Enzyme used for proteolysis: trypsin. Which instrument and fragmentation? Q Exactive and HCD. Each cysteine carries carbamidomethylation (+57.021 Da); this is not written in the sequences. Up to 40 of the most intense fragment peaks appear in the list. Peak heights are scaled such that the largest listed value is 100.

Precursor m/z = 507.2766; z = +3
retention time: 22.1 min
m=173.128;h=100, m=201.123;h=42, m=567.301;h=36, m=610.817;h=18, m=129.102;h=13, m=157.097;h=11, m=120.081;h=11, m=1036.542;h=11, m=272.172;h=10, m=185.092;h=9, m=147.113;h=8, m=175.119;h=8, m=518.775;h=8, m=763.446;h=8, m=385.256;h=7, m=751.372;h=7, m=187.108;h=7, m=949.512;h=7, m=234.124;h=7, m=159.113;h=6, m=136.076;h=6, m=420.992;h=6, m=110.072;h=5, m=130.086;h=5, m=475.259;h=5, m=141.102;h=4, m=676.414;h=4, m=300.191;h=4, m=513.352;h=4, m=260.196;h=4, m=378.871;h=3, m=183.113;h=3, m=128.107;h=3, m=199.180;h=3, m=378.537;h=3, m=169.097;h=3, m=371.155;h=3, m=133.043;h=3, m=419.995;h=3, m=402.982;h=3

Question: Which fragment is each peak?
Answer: 175.119 -> y1+ | 272.172 -> y2+ | 385.256 -> y3+ | 513.352 -> y4+ | 676.414 -> y5+ | 763.446 -> y6+ | 949.512 -> y8+ | 475.259 -> y8++ | 1036.542 -> y9+ | 518.775 -> y9++ | 567.301 -> y10++ | 610.817 -> y11++ | 201.123 -> b2+ | 300.191 -> b3+ | 183.113 -> b2-H2O+ | 173.128 -> a2+ | 157.097 -> int. SP-CO | 159.113 -> int. VS-CO | 169.097 -> int. VS-H2O | 185.092 -> int. SP | 187.108 -> int. VS | 371.155 -> int. PSGE | 136.076 -> imm Y

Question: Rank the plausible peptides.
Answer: SLVSPSGESYKLPR (confidence 99%)

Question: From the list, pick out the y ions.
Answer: y1, y2, y3, y4, y5, y6, y8, y9, y10 and y11.

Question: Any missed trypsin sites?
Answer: missed=1; after K11.

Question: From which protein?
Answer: Aerobic respiration control protein ArcA (arcA, B6EKZ0), residues 150 to 163.